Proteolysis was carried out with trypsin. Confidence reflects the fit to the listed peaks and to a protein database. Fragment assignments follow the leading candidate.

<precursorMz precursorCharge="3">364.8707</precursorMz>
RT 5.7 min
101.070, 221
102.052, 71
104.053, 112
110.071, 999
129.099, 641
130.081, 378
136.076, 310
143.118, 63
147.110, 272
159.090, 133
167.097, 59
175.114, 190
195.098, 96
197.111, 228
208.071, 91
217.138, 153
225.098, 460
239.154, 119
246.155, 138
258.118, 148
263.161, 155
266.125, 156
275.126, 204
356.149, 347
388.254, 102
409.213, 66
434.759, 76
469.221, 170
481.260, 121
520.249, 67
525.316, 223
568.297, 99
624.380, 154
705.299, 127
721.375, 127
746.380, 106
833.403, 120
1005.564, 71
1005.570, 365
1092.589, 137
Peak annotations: {"147.110": "y1", "388.254": "y3", "525.316": "y4", "263.161": "y4++", "624.380": "y5", "434.759": "y7++", "1005.564": "y8", "225.098": "b2", "469.221": "b4", "568.297": "b5", "833.403": "b7", "1092.589": "p", "481.260": "int(HMLV)", "101.070": "Imm-Q", "104.053": "Imm-M", "110.071": "Imm-H"}
Candidate: SHMLVHQLK
Est. probability: 0.99
Chemical formula: C48H81N15O12S
Calculated monoisotopic mass: 1091.5910 Da
Error: -0.7 ppm
Explained intensity: 44%
Bonds covered: 7 of 8
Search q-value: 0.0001